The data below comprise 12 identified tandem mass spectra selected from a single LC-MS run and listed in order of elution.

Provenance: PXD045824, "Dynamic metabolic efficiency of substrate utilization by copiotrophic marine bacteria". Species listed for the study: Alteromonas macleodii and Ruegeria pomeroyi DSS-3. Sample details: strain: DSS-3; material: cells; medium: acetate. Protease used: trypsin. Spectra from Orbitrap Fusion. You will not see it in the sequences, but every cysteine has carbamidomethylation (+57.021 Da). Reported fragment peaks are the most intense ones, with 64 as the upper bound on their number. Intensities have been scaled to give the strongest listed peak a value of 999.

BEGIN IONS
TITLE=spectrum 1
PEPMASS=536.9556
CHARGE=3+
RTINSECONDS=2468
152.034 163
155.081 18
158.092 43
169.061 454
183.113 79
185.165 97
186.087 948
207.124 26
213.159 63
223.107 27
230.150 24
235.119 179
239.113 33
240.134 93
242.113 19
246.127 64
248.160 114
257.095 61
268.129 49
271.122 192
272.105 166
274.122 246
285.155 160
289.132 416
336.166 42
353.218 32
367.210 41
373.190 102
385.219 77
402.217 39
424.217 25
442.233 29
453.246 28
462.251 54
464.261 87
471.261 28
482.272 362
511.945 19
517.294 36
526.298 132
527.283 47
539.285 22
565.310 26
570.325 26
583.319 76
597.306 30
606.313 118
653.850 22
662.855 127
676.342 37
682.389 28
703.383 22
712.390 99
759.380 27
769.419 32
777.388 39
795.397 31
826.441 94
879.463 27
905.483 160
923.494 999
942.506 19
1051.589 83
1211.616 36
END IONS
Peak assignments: 155.081 [internal PG], 158.092 [a2], 169.061 [b2-NH3], 185.165 [internal VL-CO], 186.087 [b2], 207.124 [internal PH-CO], 213.159 [internal VL], 230.150 [y2-H2O], 235.119 [internal PH], 239.113 [internal HT], 242.113 [internal PGS], 246.127 [internal LC-CO], 248.160 [y2], 268.129 [b3-NH3], 274.122 [internal LC], 285.155 [b3], 289.132 [internal CK], 336.166 [internal TPH], 367.210 [y3-H2O], 373.190 [internal VLC], 385.219 [y3], 402.217 [internal LCK], 442.233 [internal PGSVT], 453.246 [y9-H2O++], 462.251 [y9++], 464.261 [y4-H2O], 482.272 [y4], 517.294 [y10-H2O++], 526.298 [y10++], 539.285 [internal PGSVTP], 565.310 [y5-H2O], 583.319 [y5], 597.306 [y11-H2O++], 606.313 [y11++], 653.850 [y12-H2O++], 662.855 [y12++], 682.389 [y6], 703.383 [y13-H2O++], 712.390 [y13++], 769.419 [y7], 826.441 [y8], 905.483 [y9-H2O], 923.494 [y9], 1051.589 [y10], 1211.616 [y11]
Best candidate: GQVLCKPGSVTPHTK (confidence 0.99)

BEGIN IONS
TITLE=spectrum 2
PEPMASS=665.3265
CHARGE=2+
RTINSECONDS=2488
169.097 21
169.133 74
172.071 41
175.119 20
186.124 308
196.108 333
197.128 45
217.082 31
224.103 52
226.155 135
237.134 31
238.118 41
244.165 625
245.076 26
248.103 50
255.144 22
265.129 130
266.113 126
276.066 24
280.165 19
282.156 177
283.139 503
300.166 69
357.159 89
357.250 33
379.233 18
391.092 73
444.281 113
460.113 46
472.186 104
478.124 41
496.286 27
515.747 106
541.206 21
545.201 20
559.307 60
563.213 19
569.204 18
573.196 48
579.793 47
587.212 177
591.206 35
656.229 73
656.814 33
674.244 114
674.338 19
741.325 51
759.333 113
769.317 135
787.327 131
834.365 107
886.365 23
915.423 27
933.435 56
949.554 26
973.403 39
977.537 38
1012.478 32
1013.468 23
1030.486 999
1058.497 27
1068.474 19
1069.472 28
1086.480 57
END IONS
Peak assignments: 169.133 [internal PV-CO], 172.071 [b2], 186.124 [internal GK], 197.128 [internal PV], 226.155 [y2-H2O], 244.165 [y2], 276.066 [internal CD], 282.156 [b3-H2O], 283.139 [b3-NH3], 300.166 [b3], 357.159 [internal PVC], 357.250 [y3], 391.092 [internal CDD], 444.281 [y4], 472.186 [internal PVCD], 478.124 [internal CDDS], 496.286 [b5], 515.747 [y9++], 559.307 [y5], 579.793 [y10++], 587.212 [internal PVCDD], 656.814 [precursor-NH3++], 674.244 [internal PVCDDS], 674.338 [y6], 834.365 [y7], 886.365 [b8], 915.423 [y8-H2O], 933.435 [y8], 973.403 [b9], 1012.478 [y9-H2O], 1013.468 [y9-NH3], 1030.486 [y9], 1058.497 [a10], 1068.474 [b10-H2O], 1086.480 [b10]
Best candidate: NGKPVCDDSLPK (confidence 0.99)

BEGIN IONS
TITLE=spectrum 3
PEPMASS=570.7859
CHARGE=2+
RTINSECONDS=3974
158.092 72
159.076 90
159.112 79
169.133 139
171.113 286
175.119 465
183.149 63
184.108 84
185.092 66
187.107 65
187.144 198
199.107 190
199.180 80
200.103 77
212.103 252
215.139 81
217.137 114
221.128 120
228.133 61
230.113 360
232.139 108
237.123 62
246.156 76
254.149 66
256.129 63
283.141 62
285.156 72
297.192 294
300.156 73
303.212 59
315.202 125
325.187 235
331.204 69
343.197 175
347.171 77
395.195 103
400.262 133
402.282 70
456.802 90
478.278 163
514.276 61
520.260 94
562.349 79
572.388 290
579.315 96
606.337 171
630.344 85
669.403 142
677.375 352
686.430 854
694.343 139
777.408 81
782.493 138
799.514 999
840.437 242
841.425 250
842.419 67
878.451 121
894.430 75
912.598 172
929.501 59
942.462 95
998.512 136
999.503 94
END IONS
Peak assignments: 171.113 [a2], 199.107 [b2], 300.156 [b3], 395.195 [y3], 520.260 [y9++], 579.315 [y5], 630.344 [y6-CH4SO], 694.343 [y6], 942.462 [y8]
Best candidate: TPTFDAIM[Oxidation]TK (confidence 0.90)
Likely interfering peptide: AGTIINGLVKR (2+, m/z 571.36): 175.119 [y1], 230.113 [b3], 303.212 [y2], 343.197 [b4], 402.282 [y3], 572.388 [y5], 686.430 [y6], 799.514 [y7], 912.598 [y8]

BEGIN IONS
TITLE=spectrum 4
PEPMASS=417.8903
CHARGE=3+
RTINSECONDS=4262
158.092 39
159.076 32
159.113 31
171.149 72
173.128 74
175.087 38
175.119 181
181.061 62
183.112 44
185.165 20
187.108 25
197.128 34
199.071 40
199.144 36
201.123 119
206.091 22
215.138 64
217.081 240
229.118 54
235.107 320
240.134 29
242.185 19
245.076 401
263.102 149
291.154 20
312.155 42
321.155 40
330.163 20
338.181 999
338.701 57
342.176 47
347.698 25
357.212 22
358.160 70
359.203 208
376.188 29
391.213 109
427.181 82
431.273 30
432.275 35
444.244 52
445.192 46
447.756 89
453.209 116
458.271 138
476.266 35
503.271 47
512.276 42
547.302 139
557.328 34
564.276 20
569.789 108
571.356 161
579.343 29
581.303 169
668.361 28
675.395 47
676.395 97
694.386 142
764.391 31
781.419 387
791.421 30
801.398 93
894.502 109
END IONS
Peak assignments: 158.092 [y1-NH3], 175.119 [y1], 201.123 [a2], 217.081 [internal DE-CO], 229.118 [b2], 242.185 [internal LK], 245.076 [internal DE], 291.154 [y4++], 321.155 [y2-NH3], 330.163 [a3], 338.181 [y2], 347.698 [y5++], 357.212 [internal LKD], 358.160 [b3], 391.213 [y6++], 444.244 [internal SLKD], 445.192 [internal DELS], 447.756 [y7++], 453.209 [y3], 503.271 [y8-H2O++], 512.276 [y8++], 564.276 [y4-NH3], 569.789 [y9++], 581.303 [y4], 694.386 [y5], 764.391 [y6-NH3], 781.419 [y6], 894.502 [y7]
Best candidate: IDELSLKDYR (confidence 0.99)
Likely interfering peptide: DFLVPSR (2+, m/z 417.23): 263.102 [b2], 359.203 [y3], 376.188 [b3], 458.271 [y4], 571.356 [y5]

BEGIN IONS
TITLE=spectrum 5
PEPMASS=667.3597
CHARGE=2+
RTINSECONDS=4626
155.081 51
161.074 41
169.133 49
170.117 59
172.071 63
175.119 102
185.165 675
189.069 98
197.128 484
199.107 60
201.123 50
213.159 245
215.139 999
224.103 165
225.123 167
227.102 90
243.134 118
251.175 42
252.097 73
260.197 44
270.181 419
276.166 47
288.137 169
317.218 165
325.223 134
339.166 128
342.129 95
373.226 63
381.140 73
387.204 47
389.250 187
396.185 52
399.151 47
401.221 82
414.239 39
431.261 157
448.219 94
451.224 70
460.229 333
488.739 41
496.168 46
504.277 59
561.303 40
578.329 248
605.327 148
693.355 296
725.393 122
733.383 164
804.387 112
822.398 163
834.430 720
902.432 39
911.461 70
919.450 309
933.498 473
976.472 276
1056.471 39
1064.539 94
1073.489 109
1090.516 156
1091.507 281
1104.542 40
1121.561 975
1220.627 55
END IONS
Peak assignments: 161.074 [internal GM-CO], 175.119 [y1], 185.165 [a2], 189.069 [internal GM], 197.128 [internal LT-H2O], 201.123 [internal VT], 213.159 [b2], 215.139 [internal LT], 270.181 [b3], 276.166 [y2], 288.137 [internal VGM], 373.226 [a4], 387.204 [internal VGMV], 389.250 [y3], 401.221 [b4], 504.277 [y4], 605.327 [y5], 733.383 [y6], 834.430 [y7], 933.498 [y8], 1064.539 [y9], 1104.542 [y10-NH3], 1121.561 [y10], 1220.627 [y11]
Best candidate: LVGMVTQTDLTR (confidence 0.99)
Likely interfering peptide: EINGPEDFNGLK (2+, m/z 666.82): 243.134 [b2], 260.197 [y2], 317.218 [y3], 431.261 [y4], 578.329 [y5], 693.355 [y6], 822.398 [y7], 919.450 [y8], 976.472 [y9], 1090.516 [y10]

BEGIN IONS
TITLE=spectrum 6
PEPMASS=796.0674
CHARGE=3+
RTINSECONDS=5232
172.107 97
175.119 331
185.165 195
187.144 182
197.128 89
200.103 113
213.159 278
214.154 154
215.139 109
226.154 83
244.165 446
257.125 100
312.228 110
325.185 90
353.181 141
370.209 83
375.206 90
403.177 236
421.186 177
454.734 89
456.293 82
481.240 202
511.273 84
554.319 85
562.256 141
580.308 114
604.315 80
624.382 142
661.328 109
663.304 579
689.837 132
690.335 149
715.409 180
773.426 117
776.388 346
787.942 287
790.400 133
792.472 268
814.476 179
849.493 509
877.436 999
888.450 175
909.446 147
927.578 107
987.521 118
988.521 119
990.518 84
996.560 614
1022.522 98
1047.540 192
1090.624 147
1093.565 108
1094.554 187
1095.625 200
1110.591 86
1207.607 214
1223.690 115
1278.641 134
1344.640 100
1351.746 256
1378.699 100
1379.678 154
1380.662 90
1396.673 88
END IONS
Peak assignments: 172.107 [a2], 175.119 [y1], 200.103 [b2], 454.734 [b8-H2O++], 511.273 [b9-H2O++], 562.256 [y5], 661.328 [b12-H2O++], 663.304 [y6], 689.837 [b13-H2O++], 690.335 [b13-NH3++], 776.388 [y7], 790.400 [precursor-NH3+++], 877.436 [y8], 909.446 [b8-NH3], 990.518 [y9], 1022.522 [b9-NH3], 1047.540 [y10], 1093.565 [b10-NH3], 1110.591 [b10], 1207.607 [b11-NH3], 1396.673 [b13]
Best candidate: QAAELRQELANDGITITNTGDR (confidence 0.90)
Likely interfering peptide: QIGAQVFGPAPAPIAR (2+, m/z 796.94): 370.209 [b4], 456.293 [y4], 624.382 [y6], 792.472 [y8], 849.493 [y9], 996.560 [y10], 1095.625 [y11], 1223.690 [y12], 1351.746 [y14]

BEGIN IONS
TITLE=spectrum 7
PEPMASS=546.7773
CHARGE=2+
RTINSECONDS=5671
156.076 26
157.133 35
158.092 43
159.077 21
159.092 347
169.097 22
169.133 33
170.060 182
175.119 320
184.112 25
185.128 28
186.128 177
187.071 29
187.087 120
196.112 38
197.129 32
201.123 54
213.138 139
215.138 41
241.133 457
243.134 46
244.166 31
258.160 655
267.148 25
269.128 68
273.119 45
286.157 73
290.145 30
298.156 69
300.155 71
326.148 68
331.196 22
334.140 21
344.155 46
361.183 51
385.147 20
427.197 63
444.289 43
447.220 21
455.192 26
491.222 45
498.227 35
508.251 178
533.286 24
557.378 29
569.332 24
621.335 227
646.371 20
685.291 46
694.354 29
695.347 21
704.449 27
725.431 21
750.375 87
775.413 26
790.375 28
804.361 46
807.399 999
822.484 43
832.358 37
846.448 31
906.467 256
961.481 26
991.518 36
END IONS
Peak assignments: 158.092 [y1-NH3], 159.077 [internal GE-CO], 159.092 [immonium W], 175.119 [y1], 187.071 [internal GE], 215.138 [internal EI-CO], 243.134 [internal EI], 258.160 [a2], 273.119 [y2-NH3], 286.157 [b2], 290.145 [y2], 300.155 [internal GEI], 334.140 [internal FAD], 344.155 [y3-NH3], 361.183 [y3], 447.220 [internal GEIF], 491.222 [y4-NH3], 508.251 [y4], 621.335 [y5], 750.375 [y6], 790.375 [y7-NH3], 807.399 [y7], 906.467 [y8]
Best candidate: WVGEIFADR (confidence 0.99)
Likely interfering peptide: VGDDFIVGLR (2+, m/z 545.80): 444.289 [y4], 557.378 [y5], 704.449 [y6], 991.518 [y9]

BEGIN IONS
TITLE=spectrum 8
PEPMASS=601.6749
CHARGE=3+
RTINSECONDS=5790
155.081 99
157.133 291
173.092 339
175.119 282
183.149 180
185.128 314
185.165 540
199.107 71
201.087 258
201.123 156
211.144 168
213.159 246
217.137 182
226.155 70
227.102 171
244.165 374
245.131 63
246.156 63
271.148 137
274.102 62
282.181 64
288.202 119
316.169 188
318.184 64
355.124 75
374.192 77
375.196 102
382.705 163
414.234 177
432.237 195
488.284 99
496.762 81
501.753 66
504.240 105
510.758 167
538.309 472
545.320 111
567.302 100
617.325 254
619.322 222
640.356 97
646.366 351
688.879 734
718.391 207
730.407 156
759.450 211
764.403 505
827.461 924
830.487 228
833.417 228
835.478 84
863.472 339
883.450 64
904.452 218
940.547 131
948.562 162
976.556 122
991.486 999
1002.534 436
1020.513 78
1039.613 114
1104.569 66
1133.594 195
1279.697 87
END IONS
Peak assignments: 175.119 [y1], 318.184 [b6++], 374.192 [b7-NH3++], 375.196 [y3], 382.705 [b7++], 414.234 [y7++], 432.237 [b8++], 504.240 [y4], 538.309 [b5], 617.325 [y5], 730.407 [y6], 764.403 [b7], 827.461 [y7], 835.478 [a8], 863.472 [b8], 940.547 [y8], 948.562 [a9], 976.556 [b9], 1039.613 [y9]
Best candidate: ARVPNPEVLPLIEAER (confidence 0.99)

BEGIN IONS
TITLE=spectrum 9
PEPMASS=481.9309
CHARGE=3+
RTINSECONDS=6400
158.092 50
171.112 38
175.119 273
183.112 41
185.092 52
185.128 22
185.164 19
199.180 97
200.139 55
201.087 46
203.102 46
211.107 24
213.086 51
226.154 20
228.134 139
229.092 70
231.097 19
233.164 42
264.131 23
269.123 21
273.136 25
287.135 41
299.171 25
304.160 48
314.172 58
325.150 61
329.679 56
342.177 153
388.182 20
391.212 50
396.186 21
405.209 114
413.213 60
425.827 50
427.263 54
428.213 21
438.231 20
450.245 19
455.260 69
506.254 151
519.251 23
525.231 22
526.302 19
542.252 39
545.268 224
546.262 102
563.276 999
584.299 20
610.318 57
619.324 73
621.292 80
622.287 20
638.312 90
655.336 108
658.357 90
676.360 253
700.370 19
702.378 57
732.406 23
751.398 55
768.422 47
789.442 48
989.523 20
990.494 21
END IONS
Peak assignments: 158.092 [y1-NH3], 171.112 [internal LG], 175.119 [y1], 185.092 [internal TT-H2O], 185.128 [internal LA], 200.139 [a2], 201.087 [internal AE], 203.102 [internal TT], 211.107 [b2-NH3], 213.086 [internal TE-H2O], 228.134 [b2], 229.092 [internal NN], 231.097 [internal TE], 273.136 [y5-H2O++], 287.135 [y2-NH3], 299.171 [internal NLA], 304.160 [y2], 314.172 [internal LAE], 325.150 [b3-NH3], 329.679 [y6-H2O++], 342.177 [b3], 388.182 [y3-NH3], 405.209 [y3], 413.213 [internal NNLA], 427.263 [a4], 428.213 [internal NLAE], 438.231 [b4-NH3], 455.260 [b4], 506.254 [y4], 526.302 [b5], 545.268 [y5-H2O], 563.276 [y5], 638.312 [b6-NH3], 655.336 [b6], 658.357 [y6-H2O], 676.360 [y6], 751.398 [b7-NH3], 768.422 [b7], 789.442 [y7], 989.523 [y9]
Best candidate: LNNLAELLGTTER (confidence 0.99)

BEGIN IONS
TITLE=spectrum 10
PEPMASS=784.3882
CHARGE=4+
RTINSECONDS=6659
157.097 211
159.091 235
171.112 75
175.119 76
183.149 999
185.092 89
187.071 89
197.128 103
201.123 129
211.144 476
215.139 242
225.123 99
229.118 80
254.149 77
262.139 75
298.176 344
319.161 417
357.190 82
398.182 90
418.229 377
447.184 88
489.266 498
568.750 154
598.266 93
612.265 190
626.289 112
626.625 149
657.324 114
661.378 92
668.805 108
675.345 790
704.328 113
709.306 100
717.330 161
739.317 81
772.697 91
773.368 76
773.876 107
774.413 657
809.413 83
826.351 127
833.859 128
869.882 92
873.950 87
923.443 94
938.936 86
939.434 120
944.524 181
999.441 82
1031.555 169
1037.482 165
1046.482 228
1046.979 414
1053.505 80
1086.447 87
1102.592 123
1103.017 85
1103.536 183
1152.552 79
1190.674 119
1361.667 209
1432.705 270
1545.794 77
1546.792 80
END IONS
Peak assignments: 157.097 [b2], 159.091 [immonium W], 171.112 [internal GI], 183.149 [internal PI-CO], 185.092 [internal SP], 187.071 [internal DA], 197.128 [internal VP], 201.123 [internal IS], 211.144 [internal PI], 254.149 [b3], 262.139 [y2], 298.176 [internal PIS], 319.161 [y3], 357.190 [internal VWA], 398.182 [internal PYH], 418.229 [y4], 447.184 [internal SPFD], 489.266 [y5], 657.324 [internal PISPFD], 675.345 [y6], 774.413 [y7], 944.524 [y9], 1031.555 [y10], 1102.592 [y11], 1152.552 [y23-H2O++], 1361.667 [y14], 1432.705 [y15], 1545.794 [y16], 1546.792 [y16 M+1]
Best candidate: GVPISPFDGHGQPYHIAGSDASGIVWAVGDK (confidence 0.99)

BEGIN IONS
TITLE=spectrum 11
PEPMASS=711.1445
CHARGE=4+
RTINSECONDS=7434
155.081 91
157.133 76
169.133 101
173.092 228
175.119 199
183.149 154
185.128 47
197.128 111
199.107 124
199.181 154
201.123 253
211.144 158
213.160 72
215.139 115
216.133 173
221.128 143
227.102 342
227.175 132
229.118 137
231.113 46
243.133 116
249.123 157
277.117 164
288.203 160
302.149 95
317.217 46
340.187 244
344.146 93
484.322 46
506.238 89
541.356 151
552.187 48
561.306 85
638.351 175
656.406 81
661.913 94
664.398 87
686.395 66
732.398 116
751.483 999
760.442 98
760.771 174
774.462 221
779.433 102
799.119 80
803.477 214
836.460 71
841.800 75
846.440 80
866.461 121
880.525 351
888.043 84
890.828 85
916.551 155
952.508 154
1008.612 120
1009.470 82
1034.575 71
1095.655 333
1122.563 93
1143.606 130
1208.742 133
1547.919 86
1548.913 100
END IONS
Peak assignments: 155.081 [b2-H2O], 173.092 [b2], 175.119 [y1], 302.149 [b3-H2O], 340.187 [internal LPE], 484.322 [y4], 506.238 [internal PGDHV], 751.483 [y7], 760.442 [y21+++], 760.771 [y21+++ M+1], 774.462 [y14++], 880.525 [y8], 1008.612 [y9], 1095.655 [y10], 1208.742 [y11], 1547.919 [y14], 1548.913 [y14 M+1]
Best candidate: ATFENPGDHVLLPEIISKEPLGPLVR (confidence 0.90)

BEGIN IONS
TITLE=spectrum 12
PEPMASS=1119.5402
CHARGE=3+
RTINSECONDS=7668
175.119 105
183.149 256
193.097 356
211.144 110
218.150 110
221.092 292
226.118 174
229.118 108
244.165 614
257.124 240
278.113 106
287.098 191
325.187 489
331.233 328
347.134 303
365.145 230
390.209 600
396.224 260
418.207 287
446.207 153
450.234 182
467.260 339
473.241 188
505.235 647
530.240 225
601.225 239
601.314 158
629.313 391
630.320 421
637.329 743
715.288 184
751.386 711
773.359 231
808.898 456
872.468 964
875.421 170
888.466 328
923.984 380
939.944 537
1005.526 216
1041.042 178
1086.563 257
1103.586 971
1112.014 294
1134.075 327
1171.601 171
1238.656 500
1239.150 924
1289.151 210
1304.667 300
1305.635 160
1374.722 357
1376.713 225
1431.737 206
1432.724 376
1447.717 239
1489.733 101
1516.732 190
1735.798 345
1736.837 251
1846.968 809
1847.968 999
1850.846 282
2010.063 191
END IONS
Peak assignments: 193.097 [a2], 218.150 [y2], 221.092 [b2], 257.124 [internal NAA], 278.113 [b3], 287.098 [internal GND], 325.187 [internal PIN], 331.233 [y3], 347.134 [b4-H2O], 365.145 [b4], 396.224 [internal PINA], 446.207 [b5-H2O], 467.260 [internal PINAA], 473.241 [internal PLFD], 630.320 [internal PINAAY], 773.359 [internal PQREFD], 923.984 [y16++], 1005.526 [y17++], 1041.042 [y18++], 1086.563 [y9-NH3], 1103.586 [y9], 1238.656 [y22++], 1239.150 [y22++ M+1], 1374.722 [y12], 1846.968 [y16], 1847.968 [y16 M+1], 1850.846 [b18-NH3], 2010.063 [y17]
Best candidate: GYGSVGNDMPINAAYPLFDSAIPQREFDLAK (confidence 0.90)